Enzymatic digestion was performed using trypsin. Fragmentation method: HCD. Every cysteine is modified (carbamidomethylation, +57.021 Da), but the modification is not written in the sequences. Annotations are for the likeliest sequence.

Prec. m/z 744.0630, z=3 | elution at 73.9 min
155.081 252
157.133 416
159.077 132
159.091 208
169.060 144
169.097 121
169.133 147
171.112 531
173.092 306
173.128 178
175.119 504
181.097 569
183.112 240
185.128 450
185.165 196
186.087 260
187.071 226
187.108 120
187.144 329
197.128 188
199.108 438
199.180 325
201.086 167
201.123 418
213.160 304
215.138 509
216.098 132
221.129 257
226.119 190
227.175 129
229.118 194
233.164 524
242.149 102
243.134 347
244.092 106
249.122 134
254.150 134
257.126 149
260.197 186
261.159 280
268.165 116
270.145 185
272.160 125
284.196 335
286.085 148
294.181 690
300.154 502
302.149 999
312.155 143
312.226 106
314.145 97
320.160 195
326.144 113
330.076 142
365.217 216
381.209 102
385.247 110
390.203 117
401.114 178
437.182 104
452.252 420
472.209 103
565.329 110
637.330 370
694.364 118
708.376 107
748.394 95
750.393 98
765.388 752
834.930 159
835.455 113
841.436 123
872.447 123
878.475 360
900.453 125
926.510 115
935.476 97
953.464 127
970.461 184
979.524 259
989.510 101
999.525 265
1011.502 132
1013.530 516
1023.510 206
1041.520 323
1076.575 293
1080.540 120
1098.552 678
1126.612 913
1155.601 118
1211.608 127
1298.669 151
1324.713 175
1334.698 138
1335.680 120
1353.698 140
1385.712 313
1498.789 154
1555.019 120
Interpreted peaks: nothing assigned
Rank 1: not identified